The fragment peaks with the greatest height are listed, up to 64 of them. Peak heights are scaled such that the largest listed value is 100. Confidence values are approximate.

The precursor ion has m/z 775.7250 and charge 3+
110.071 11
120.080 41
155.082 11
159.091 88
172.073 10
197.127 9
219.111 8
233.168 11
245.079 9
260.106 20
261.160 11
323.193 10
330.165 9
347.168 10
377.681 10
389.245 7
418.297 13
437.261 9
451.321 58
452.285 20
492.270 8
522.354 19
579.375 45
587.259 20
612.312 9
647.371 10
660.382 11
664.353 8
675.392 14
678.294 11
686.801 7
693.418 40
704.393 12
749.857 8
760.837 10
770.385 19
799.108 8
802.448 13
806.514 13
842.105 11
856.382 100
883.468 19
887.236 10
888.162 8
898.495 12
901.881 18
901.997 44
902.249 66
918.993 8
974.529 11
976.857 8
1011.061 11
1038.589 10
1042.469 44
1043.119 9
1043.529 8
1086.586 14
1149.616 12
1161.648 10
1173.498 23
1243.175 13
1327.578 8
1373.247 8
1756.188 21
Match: [+304.2071]-FC[+57.0215]EDWMQAFLNGAK[+304.2071] (99%)
Modifications: a TMTpro tag on the N-terminus, carbamidomethylation on C2 and a TMTpro tag on K14
Elemental formula: C93[13C]14H159N21[15N]4O28S2
Calculated mass: 2324.1579 Da
Precursor error: -2.0 ppm
Intensity explained: 49%
Bond coverage: 10 of 13
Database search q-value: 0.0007
From protein: Protein Njmu-R1 (C17orf75, Q9HAS0)
Neutral mass: 2324.153 Da
Order not fixed by the main ion series: E3-D4, Q7-F9
Fragment ions: 120.080 -> F immonium | 159.091 -> W immonium | 172.073 -> internal-NG | 219.111 -> internal-AF | 245.079 -> internal-ED | 260.106 -> internal-MQ | 261.160 -> internal-FL | 347.168 -> internal-QAF | 451.321 -> y1 | 452.285 -> b1 | 522.354 -> y2 | 579.375 -> y3 | 612.312 -> b2 | 693.418 -> y4 | 806.514 -> y5 | 856.382 -> b4 | 1042.469 -> b5 | 1173.498 -> b6

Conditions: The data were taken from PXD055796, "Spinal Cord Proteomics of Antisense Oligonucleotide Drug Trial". The biological material was derived from Homo sapiens. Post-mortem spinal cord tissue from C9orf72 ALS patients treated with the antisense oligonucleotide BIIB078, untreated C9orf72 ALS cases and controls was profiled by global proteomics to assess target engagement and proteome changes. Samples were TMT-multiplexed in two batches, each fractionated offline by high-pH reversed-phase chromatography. Conditions of this sample: run type: fraction series; material: spinal cord tissue; extract: high-pH reversed-phase peptide fraction; fraction: 24. The peptides come from proteins digested with trypsin. The mass spectrometer used was Orbitrap Astral, with HCD as the fragmentation method.